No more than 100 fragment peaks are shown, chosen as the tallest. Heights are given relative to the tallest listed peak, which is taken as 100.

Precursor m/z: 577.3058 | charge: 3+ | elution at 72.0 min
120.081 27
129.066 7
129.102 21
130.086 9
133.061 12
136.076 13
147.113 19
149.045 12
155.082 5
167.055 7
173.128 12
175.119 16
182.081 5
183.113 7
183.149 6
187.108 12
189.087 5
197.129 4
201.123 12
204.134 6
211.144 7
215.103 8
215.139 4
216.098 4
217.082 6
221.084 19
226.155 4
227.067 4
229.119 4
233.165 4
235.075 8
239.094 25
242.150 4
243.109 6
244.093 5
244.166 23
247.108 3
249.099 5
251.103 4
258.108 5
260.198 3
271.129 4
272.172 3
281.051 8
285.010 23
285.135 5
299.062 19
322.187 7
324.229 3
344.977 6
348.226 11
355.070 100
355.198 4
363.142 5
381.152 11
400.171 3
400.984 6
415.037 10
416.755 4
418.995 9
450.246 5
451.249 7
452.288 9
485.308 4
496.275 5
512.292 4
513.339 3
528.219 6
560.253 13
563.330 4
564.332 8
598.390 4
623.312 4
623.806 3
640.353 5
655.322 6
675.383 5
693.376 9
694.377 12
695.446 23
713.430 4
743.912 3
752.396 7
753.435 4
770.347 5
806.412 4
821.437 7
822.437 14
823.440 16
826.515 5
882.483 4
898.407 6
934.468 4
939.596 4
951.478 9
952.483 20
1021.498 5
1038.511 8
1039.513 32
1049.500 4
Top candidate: DQHFLEQHPLLQPK
Assignment confidence: very high
Mass error: +0.5 ppm; Explained intensity: 25%; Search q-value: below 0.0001; Protein's organism: Homo sapiens; Neutral mass: 1728.896 Da; Order not shown by the fragments: D1-Q2, L5-E6, L11-Q12
What each peak is: 147.113 (y(1)), 244.166 (y(2)), 485.308 (y(4)), 598.390 (y(5)), 695.446 (y(6)), 348.226 (y(6)(2+)), 416.755 (y(7)(2+)), 675.383 (y(11)(2+)), 743.912 (y(12)(2+)), 496.275 (y(12)(3+)), 244.093 (b(2)), 381.152 (b(3)), 528.219 (b(4)), 770.347 (b(6)), 898.407 (b(7)), 129.102 (y(1)-H2O), 130.086 (y(1)-NH3), 226.155 (y(2)-H2O), 355.198 (y(3)-NH3), 227.067 (b(2)-NH3), 363.142 (b(3)-H2O), 216.098 (a(2)), 324.229 (int PLL), 452.288 (int PLLQ), 120.081 (imm(F))

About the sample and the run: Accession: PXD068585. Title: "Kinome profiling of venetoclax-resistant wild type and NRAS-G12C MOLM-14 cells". This one is from Homo sapiens. Recorded for this sample: strain: MOLM-14; material: cells; genotype: NRAS G12C; extract: multiplexed kinase inhibitor bead enrichment. Protein digestion was performed with trypsin. MS/MS on Q Exactive HF, fragmentation by HCD.